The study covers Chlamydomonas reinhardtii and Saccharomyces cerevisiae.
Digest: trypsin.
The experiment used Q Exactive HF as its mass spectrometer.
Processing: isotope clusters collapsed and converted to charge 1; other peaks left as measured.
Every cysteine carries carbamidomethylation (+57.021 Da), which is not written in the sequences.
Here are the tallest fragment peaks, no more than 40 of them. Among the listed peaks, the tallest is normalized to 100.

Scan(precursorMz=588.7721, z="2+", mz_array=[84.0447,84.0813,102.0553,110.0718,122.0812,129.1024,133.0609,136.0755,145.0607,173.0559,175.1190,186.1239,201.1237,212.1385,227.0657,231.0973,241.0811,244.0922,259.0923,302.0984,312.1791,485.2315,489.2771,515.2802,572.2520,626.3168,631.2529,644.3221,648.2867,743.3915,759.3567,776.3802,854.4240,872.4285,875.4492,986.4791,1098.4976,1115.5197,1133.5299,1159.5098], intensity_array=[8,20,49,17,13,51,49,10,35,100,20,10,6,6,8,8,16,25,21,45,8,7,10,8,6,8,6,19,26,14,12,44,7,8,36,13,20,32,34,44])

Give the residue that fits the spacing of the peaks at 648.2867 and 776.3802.
Peak-to-peak difference 128.0935; matches lysine (K), residue mass 128.0950.

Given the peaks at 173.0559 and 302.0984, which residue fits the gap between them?
The gap amounts to 129.0425; the matching residue is glutamate (E) at residue mass 129.0426.

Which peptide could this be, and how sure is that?
(carb)-EEVKKEEEN
How sure: 90%
Could also be: n/a

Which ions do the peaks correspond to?
m/z 173.0559: b1
m/z 133.0609: y1
m/z 102.0553: imm. E
m/z 302.0984: b2
m/z 776.3802: y6
m/z 875.4492: y7
m/z 145.0607: a1
m/z 648.2867: y5
m/z 244.0922: y2-H2O
m/z 259.0923: internal-EE
m/z 84.0813: imm. K-NH3
m/z 241.0811: internal-EE-H2O
m/z 986.4791: y8-H2O
m/z 759.3567: y6-NH3
m/z 231.0973: internal-EE-CO
m/z 84.0447: imm. E-H2O
m/z 515.2802: internal-KKEE
m/z 631.2529: y5-NH3